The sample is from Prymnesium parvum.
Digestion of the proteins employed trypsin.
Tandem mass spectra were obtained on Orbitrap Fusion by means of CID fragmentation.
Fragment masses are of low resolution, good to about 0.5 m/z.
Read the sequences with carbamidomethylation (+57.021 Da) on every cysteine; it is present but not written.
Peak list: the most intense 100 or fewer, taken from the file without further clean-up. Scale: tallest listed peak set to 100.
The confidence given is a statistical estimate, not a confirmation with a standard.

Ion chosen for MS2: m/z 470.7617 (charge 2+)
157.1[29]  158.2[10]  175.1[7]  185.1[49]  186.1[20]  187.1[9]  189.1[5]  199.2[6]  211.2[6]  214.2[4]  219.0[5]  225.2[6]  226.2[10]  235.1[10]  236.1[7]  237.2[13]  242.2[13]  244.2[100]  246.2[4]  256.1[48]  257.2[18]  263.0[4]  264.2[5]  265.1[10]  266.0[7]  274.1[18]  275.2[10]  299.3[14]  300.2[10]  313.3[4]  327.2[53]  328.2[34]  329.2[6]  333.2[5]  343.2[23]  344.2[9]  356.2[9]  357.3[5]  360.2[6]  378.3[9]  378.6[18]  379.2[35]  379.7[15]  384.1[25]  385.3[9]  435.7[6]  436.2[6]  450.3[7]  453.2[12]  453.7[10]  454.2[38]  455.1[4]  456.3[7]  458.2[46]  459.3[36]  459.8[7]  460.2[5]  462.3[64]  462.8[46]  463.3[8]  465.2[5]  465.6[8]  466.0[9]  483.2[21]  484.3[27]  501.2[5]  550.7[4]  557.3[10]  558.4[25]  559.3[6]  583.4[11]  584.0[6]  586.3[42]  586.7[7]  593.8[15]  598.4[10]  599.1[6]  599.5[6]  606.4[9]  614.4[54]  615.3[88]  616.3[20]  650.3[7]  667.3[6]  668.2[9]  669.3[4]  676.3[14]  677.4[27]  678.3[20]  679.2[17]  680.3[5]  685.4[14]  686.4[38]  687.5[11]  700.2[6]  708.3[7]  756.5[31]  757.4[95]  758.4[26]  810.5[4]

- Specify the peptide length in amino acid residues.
  A total of 10 residues.

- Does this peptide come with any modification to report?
  Nope.

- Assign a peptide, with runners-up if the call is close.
  1. AIAAGVDPAR | 99%

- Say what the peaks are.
  y1	175.1
y2	246.2
y3	343.2
y4	458.2
y5	557.3
y6	614.4
y7	685.4
y8	756.5
y8 2+	379.2
b2	185.1
b3	256.1
b4	327.2
b5	384.1
b6	483.2
b7	598.4
b6-H2O	465.2
b8-H2O	677.4
a2 or y1-H2O	157.1
b5 isotope	385.3